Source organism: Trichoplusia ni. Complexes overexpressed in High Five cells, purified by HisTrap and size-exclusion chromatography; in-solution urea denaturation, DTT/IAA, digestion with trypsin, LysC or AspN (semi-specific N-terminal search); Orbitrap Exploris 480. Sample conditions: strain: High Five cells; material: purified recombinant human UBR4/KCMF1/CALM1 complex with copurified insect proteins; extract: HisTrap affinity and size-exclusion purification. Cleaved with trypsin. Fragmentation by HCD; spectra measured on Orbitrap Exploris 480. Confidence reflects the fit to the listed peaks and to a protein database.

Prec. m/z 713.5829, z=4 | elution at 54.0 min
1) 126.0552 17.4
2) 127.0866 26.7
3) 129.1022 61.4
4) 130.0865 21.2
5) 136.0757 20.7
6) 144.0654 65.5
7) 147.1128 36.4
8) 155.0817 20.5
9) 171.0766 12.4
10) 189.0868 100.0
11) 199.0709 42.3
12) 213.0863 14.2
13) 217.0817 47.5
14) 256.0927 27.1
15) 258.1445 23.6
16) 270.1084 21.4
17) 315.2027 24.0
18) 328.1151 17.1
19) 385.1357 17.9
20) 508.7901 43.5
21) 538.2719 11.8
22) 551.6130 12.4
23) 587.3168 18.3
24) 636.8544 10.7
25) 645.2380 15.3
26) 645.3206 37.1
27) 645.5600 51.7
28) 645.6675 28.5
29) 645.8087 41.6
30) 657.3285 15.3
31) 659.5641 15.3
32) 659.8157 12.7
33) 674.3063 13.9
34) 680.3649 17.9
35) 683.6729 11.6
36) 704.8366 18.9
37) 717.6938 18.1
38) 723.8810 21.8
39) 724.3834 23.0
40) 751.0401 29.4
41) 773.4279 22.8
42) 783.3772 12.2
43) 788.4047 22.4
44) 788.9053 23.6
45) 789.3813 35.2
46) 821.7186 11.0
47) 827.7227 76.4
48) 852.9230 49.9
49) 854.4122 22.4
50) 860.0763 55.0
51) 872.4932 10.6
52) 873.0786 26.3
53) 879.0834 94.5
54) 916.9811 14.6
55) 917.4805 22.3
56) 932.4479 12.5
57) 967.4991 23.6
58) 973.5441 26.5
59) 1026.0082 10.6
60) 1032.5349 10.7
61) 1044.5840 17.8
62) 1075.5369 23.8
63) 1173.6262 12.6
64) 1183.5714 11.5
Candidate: DTGPDDTTDTKEESSVEATVTRNSPAK
ID confidence: 0.99
Molecular formula: C114H187N33O52
Calculated mass: 2850.3003 Da
Error: +0.8 ppm
Share of listed intensity explained: 70%
From protein: Remodeling and spacing factor 1-like (LOC113497447, A0A7E5VXF6)
Residues: 257-283
Species: Trichoplusia ni
Stretches of unproven order: D1-T2, T21-S24, P25-A26
Peak identities:
1) 126.0552 17.4 <?>
2) 127.0866 26.7 <internal GP-28>
3) 129.1022 61.4 <y1-18>
4) 130.0865 21.2 <y1-17>
5) 136.0757 20.7 <?>
6) 144.0654 65.5 <?>
7) 147.1128 36.4 <y1>
8) 155.0817 20.5 <internal GP>
9) 171.0766 12.4 <?>
10) 189.0868 100.0 <a2>
11) 199.0709 42.3 <b2-18>
12) 213.0863 14.2 <internal PD>
13) 217.0817 47.5 <b2>
14) 256.0927 27.1 <b3-18>
15) 258.1445 23.6 <internal KE>
16) 270.1084 21.4 <internal GPD>
17) 315.2027 24.0 <y3>
18) 328.1151 17.1 <internal PDD>
19) 385.1357 17.9 <internal GPDD>
20) 508.7901 43.5 <?>
21) 538.2719 11.8 <?>
22) 551.6130 12.4 <?>
23) 587.3168 18.3 <y11^2+>
24) 636.8544 10.7 <y12^2+>
25) 645.2380 15.3 <internal PDDTTD>
26) 645.3206 37.1 <?>
27) 645.5600 51.7 <?>
28) 645.6675 28.5 <?>
29) 645.8087 41.6 <?>
30) 657.3285 15.3 <?>
31) 659.5641 15.3 <y25^4+>
32) 659.8157 12.7 <y25^4+ isotope>
33) 674.3063 13.9 <?>
34) 680.3649 17.9 <y13^2+>
35) 683.6729 11.6 <y19^3+>
36) 704.8366 18.9 <?>
37) 717.6938 18.1 <?>
38) 723.8810 21.8 <y14^2+>
39) 724.3834 23.0 <y14^2+ isotope>
40) 751.0401 29.4 <y21^3+>
41) 773.4279 22.8 <y7>
42) 783.3772 12.2 <?>
43) 788.4047 22.4 <y15^2+>
44) 788.9053 23.6 <y15^2+ isotope>
45) 789.3813 35.2 <y22^3+>
46) 821.7186 11.0 <?>
47) 827.7227 76.4 <y23^3+>
48) 852.9230 49.9 <y16^2+>
49) 854.4122 22.4 <?>
50) 860.0763 55.0 <y24^3+>
51) 872.4932 10.6 <y8>
52) 873.0786 26.3 <?>
53) 879.0834 94.5 <y25^3+>
54) 916.9811 14.6 <y17^2+>
55) 917.4805 22.3 <y17^2+ isotope>
56) 932.4479 12.5 <?>
57) 967.4991 23.6 <y18^2+>
58) 973.5441 26.5 <y9>
59) 1026.0082 10.6 <?>
60) 1032.5349 10.7 <?>
61) 1044.5840 17.8 <y10>
62) 1075.5369 23.8 <y20^2+>
63) 1173.6262 12.6 <y11>
64) 1183.5714 11.5 <y22^2+>